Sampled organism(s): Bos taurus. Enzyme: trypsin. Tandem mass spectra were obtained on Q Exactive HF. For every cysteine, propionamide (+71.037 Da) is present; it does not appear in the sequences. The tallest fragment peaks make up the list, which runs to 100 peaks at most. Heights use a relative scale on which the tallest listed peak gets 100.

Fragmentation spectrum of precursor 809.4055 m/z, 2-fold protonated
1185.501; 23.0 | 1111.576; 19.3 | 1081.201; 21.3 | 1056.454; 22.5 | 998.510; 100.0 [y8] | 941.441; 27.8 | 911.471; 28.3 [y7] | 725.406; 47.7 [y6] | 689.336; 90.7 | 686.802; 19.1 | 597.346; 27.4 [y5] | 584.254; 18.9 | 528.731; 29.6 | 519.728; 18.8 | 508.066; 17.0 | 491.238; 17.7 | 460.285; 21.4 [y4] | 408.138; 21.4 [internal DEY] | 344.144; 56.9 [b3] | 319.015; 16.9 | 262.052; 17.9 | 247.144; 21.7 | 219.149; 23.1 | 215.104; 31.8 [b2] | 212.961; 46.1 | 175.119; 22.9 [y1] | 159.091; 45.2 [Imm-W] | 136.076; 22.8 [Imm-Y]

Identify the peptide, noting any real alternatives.
VDEYLSWQHTALR, probability 0.99